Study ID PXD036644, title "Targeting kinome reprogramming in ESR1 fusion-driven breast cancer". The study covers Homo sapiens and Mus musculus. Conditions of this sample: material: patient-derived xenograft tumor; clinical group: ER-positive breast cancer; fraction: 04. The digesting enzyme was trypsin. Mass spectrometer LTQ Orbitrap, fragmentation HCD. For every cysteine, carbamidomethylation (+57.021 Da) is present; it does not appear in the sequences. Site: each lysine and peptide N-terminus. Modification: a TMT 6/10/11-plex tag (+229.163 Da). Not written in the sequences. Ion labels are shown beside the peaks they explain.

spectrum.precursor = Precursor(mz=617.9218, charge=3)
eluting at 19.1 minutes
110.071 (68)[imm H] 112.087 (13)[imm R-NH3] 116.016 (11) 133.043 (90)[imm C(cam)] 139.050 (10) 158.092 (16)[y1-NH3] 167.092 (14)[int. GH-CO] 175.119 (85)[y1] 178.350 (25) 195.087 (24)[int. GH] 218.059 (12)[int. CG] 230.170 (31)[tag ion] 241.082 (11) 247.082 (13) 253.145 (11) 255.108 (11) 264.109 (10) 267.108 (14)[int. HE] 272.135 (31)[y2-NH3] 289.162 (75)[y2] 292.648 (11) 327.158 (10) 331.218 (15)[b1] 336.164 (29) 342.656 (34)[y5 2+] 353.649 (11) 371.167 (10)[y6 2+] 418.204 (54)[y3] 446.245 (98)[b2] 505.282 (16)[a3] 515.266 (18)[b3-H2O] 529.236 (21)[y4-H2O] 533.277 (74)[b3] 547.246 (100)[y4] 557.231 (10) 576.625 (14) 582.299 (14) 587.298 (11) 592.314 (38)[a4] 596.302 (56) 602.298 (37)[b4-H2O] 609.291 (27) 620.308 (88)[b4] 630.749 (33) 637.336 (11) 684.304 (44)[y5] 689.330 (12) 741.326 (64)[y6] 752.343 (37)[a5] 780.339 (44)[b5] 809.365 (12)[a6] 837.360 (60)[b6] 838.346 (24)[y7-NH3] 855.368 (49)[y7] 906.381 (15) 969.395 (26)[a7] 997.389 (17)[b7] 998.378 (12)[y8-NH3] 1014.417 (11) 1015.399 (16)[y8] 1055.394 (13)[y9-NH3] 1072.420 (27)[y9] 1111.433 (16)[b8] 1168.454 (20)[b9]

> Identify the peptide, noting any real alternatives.
* TDSSCGCNGHEENR (prob. 0.99)

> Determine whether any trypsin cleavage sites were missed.
Missed sites: 0.

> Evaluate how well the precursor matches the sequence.
The expected m/z is 617.9231, making the error -2.1 ppm.

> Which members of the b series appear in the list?
b1, b2, b3, b4, b5, b6, b7, b8 and b9.